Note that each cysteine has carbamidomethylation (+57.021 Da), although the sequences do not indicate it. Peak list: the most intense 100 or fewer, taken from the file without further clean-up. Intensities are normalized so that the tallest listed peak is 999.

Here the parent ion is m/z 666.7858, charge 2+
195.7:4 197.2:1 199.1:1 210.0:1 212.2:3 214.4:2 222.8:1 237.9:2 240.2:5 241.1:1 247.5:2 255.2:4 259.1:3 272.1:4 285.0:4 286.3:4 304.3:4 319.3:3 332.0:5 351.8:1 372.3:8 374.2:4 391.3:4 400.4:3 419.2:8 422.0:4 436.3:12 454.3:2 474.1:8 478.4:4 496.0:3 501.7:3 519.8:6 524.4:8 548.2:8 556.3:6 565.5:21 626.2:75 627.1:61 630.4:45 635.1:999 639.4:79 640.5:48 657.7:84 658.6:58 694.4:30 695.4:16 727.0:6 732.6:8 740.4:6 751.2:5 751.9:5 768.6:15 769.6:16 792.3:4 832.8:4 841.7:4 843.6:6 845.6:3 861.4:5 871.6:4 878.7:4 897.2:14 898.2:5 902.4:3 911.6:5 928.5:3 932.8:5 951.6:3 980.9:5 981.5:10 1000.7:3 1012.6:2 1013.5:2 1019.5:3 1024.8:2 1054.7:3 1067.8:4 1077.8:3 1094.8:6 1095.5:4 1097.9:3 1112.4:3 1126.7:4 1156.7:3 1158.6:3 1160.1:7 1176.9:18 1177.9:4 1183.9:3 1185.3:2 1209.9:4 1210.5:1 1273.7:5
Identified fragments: 565.5 y4, 694.4 y5, 639.4 b5, 657.7 precursor-H2O^2, 695.4 y5 13C
Putative peptide: RGYFDEEM(+15.99)NR
Reliability: fairly high, 90%
Modifications: oxidation on M8
Formula: C55H81N17O20S
Theoretical neutral mass: 1331.5564 Da
Mass error: +0.4 ppm
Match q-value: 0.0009
Stretches of unproven order: R1-D5, E7-R10

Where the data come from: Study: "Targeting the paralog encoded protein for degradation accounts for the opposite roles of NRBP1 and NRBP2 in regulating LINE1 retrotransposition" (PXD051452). Origin (species): Homo sapiens. Experimental condition: strain: MCF-7; material: cells; extract: immunoprecipitate, in-gel trypsin digest. Digested with trypsin. Fragments were measured at unit resolution, so match them within 0.5 m/z.